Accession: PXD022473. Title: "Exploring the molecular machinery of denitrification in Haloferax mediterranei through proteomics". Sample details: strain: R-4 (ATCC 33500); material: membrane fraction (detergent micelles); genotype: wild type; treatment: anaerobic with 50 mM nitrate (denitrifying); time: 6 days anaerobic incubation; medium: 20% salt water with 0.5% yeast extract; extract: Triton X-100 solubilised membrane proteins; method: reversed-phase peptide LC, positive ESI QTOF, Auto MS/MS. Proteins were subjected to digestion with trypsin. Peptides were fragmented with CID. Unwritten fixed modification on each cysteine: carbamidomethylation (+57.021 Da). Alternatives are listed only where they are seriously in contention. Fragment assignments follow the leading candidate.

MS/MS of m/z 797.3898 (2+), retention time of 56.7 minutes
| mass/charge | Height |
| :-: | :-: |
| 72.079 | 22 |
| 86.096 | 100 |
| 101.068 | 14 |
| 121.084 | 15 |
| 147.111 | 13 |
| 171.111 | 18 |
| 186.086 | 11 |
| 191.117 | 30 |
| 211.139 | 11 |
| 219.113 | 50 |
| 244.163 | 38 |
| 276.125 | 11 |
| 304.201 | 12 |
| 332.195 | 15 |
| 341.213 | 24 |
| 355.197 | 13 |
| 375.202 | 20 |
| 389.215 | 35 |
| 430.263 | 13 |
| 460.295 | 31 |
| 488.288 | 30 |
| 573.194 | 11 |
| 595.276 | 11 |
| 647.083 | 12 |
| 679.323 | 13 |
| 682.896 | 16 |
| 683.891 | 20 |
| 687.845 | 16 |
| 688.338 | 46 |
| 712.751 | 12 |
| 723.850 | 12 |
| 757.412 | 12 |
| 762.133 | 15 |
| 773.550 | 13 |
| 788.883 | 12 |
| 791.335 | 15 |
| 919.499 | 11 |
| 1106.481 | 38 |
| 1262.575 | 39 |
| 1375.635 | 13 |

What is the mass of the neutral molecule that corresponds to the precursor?
Multiplying (m/z − 1.00728) by 2 gives a neutral mass of 1592.765 Da.

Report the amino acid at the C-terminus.
Lysine, K.

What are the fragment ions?
immonium V = 72.079; immonium L/I = 86.096; y1 = 147.111; int IG = 171.111; a2 = 191.117; b2 = 219.113; y2 = 244.163; a3 = 304.201; b3 = 332.195; y3-H2O = 355.197; b4 = 389.215; b5 = 488.288; y13-H2O^2+ = 679.323; y13^2+ = 688.338; y14^2+ = 723.850; precursor-NH3^2+ = 788.883; y10 = 1106.481; y12 = 1262.575; y13 = 1375.635

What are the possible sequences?
FAIGVDSDQ[+0.9840]SVTEPK
Chance of being right: 90%